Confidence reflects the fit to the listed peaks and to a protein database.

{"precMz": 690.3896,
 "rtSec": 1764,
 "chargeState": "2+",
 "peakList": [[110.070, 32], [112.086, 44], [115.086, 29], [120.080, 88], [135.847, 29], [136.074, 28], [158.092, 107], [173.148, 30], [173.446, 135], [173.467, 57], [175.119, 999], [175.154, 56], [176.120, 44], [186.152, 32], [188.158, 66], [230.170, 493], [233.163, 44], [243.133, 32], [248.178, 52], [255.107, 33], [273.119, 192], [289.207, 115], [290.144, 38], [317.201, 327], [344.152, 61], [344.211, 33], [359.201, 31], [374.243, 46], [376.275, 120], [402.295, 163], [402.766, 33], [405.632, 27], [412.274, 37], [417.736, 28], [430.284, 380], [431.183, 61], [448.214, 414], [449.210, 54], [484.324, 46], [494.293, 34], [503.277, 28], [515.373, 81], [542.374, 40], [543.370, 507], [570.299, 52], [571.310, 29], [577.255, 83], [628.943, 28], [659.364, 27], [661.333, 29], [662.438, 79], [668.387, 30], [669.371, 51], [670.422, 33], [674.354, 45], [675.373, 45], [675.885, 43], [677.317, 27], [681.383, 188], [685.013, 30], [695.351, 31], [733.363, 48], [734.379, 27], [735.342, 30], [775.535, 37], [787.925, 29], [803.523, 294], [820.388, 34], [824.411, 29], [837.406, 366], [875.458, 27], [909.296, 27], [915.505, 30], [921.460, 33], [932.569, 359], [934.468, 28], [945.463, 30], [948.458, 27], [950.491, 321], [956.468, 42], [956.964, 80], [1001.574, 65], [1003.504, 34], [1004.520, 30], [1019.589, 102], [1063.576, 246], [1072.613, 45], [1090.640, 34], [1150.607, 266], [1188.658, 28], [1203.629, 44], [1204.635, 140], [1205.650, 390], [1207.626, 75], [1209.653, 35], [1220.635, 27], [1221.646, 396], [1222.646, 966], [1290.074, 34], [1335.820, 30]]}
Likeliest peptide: [+229.1629]-SLLFIESADR, 99%
Mods: a TMT 6/10/11-plex tag on the N-terminus; Monoisotopic mass: 1378.7659 Da; Mass error: -0.9 ppm; Explained intensity: 61%; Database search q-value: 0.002; Observed mass: 1378.765 Da
Ion assignments: 112.09 -> imm. R-NH3, 120.08 -> imm. F, 158.09 -> y1-NH3, 175.12 -> y1, 176.12 -> y1 13C, 230.17 -> tag ion, 243.13 -> internal IE, 273.12 -> y2-NH3, 289.21 -> a1, 290.14 -> y2, 317.20 -> b1, 344.15 -> y3-NH3, 374.24 -> internal LLF, 402.30 -> a2, 412.27 -> b2-H2O, 430.28 -> b2, 431.18 -> y4-NH3, 448.21 -> y4, 515.37 -> a3, 543.37 -> b3, 577.26 -> y5, 681.38 -> parent-H2O++, 803.52 -> b5, 820.39 -> y7-NH3, 837.41 -> y7, 932.57 -> b6, 950.49 -> y8, 1001.57 -> b7-H2O, 1019.59 -> b7, 1063.58 -> y9, 1072.61 -> b8-H2O, 1090.64 -> b8, 1205.65 -> b9

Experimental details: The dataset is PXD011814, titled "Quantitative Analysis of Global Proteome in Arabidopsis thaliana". The sample material stems from Arabidopsis thaliana. The sample: material: seedling. Proteins were proteolysed with trypsin. Acquisition: HCD on Q Exactive.